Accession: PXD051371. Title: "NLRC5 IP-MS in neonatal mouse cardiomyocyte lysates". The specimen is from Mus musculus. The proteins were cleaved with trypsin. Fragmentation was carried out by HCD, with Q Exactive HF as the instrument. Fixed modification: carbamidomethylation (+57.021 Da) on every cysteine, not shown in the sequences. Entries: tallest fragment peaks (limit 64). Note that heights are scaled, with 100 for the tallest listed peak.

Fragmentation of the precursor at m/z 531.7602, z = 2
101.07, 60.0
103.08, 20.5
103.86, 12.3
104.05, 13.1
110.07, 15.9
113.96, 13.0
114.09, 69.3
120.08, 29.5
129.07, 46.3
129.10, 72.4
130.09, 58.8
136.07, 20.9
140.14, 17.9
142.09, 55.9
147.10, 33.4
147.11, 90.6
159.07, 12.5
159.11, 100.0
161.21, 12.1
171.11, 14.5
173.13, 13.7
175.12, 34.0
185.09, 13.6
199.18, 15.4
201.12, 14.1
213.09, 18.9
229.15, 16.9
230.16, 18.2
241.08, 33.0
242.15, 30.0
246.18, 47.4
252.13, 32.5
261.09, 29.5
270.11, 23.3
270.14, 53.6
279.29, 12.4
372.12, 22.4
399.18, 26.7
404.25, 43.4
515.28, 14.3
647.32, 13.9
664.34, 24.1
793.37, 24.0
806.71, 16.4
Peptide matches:
1. (fo)-LQEMESAVK - probable
Precursor mass error: -0.4 ppm
Bond coverage: 6 of 8
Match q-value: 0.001
Source protein: Myosin-9 (Myh9, Q8VDD5)
Observed mass: 1061.506 Da
Order not shown by the fragments: M4-E5, S6-A7
Peak assignments: immonium Q 101.07, immonium M 104.05, a1 114.09, y1-H2O 129.10, y1-NH3 130.09, b1 142.09, y1 147.11, int(SA) 159.07, int(AV) 171.11, y2-NH3 229.15, a2 242.15, y2 246.18, b2-H2O 252.13, int(EM) 261.09, b2 270.14, b3 399.18, y4 404.25, y5-H2O 515.28, y6 664.34, y7 793.37